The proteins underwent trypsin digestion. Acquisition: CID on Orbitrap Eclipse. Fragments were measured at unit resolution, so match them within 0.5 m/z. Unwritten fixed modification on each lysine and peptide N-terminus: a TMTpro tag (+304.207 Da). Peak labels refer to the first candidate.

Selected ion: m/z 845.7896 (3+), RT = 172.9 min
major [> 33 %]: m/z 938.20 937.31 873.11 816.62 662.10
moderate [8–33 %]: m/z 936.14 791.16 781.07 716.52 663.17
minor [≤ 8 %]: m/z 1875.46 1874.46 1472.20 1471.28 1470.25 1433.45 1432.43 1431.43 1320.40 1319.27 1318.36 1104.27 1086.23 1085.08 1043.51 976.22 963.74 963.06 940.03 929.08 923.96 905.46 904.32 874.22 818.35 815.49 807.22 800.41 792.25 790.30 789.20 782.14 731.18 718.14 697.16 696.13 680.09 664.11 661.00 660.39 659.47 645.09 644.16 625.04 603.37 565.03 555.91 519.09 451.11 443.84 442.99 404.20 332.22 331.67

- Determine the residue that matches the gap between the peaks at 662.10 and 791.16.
  gap=129.06; residue=glutamate (E); residue mass=129.04

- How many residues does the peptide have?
  Residues: 18.

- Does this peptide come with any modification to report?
  Reportable modification: yes; oxidation on M6.

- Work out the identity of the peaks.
  451.11 y1 | 662.10 y3 | 331.67 y3(2+) | 791.16 y4 | 904.32 y5 | 404.20 b1 | 519.09 b2 | 718.14 b4 | 789.20 b5 | 936.14 b6 | 603.37 b9(2+) | 1318.36 b10 | 659.47 b10(2+) | 1431.43 b11 | 716.52 b11(2+) | 781.07 b12(2+) | 816.62 b13(2+) | 873.11 b14(2+) | 937.31 b15(2+) | 663.17 y3 M+1 | 790.30 b5 M+1 | 792.25 y4 M+1 | 905.46 y5 M+1

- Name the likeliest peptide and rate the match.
  VDAQAM(+15.99)PGDLIEALEPNK [confident]

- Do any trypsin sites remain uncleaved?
  Zero.

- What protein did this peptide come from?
  Putative gene 39 protein (39, O48395), residues 98 to 115.

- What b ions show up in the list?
  b1, b2, b4, b5, b6, b9, b10, b11, b12, b13, b14 and b15.